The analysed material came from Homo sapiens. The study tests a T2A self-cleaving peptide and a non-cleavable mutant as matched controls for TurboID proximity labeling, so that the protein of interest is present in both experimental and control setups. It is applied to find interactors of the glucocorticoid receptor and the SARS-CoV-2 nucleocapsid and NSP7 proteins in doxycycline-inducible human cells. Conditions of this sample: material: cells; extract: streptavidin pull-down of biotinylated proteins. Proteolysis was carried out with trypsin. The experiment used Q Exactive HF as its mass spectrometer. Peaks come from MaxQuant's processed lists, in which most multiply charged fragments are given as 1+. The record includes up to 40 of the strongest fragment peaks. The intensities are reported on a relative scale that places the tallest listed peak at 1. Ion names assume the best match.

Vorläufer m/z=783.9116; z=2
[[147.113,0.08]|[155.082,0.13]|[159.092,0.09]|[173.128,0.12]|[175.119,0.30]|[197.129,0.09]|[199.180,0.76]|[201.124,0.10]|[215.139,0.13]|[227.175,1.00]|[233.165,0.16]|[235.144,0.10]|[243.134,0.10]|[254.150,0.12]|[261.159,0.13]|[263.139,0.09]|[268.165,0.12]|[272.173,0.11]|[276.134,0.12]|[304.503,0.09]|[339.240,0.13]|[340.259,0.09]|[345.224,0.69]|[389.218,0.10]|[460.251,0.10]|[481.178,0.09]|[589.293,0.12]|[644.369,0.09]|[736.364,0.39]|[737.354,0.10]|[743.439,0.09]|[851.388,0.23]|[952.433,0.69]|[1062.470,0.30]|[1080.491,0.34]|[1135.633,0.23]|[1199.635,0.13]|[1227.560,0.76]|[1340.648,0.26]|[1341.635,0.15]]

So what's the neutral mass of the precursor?
1565.809 Da, calculated as (m/z − 1.00728) × 2.

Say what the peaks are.
175.119 -> y_1+ +R, 345.224 -> y_3+ +GI, 460.251 -> y_4+ +D, 589.293 -> y_5+ +E, 736.364 -> y_6+ +F, 851.388 -> y_7+ +D, 952.433 -> y_8+ +T, 1080.491 -> y_9+ +Q, 1227.560 -> y_10+ +F, 1340.648 -> y_11+ +I, 227.175 -> b_2+ +IL, 340.259 -> b_3+ +I, 199.180 -> a_2+, 233.165 -> int. IF-CO, 261.159 -> int. IF, 276.134 -> int. FQ, 389.218 -> int. IFQ

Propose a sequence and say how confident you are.
ILIFQTDFEDGIR
Est. probability: 99%

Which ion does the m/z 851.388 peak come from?
The m/z 851.388 peak is y_7+, meaning the last 7 residues (DFEDGIR), charge 1+.

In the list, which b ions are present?
b2 and b3.

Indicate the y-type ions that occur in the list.
y1, y3, y4, y5, y6, y7, y8, y9, y10 and y11.